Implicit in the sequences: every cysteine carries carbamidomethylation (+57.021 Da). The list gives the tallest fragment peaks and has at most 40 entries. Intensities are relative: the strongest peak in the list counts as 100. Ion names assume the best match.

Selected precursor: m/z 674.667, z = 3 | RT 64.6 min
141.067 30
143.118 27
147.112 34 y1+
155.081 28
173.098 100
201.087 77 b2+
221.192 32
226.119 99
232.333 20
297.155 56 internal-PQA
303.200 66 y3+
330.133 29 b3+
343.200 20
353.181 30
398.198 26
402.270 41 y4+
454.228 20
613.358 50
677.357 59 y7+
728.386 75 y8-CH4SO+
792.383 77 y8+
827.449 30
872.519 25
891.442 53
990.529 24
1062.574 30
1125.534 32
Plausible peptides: {"AEEAGITPQAYVDGM(ox)AVGVK": "fairly confident"}
Modified residues: oxidation on M15
Molecular formula: C87H140N22O31S
Monoisotopic mass: 2020.9776 Da
Intensity explained: 43%
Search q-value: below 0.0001
From protein: Methionine--tRNA ligase (metG, P67580)
Protein positions: 61-80
Organism: Streptococcus pneumoniae
Residues the ladder does not order: A1-E2, A4-V12, G14-A16, G18-V19

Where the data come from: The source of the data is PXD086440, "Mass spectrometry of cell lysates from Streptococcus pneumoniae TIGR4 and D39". The study's record names Streptococcus pneumoniae TIGR4 and Streptococcus pneumoniae D39. Cell lysates of Streptococcus pneumoniae strains TIGR4, a TIGR4 prp deletion mutant and D39 were fractionated by size-exclusion chromatography to identify an unknown protease. Protein bands from SDS-PAGE of the collected fractions were excised and identified by LC-MS/MS. The sample: strain: TIGR4; genotype: wild type; material: cell lysate; extract: size-exclusion fractions 4-5, >10 kDa, SDS-PAGE band. Protein digestion was performed with trypsin. Which instrument? Q Exactive HF.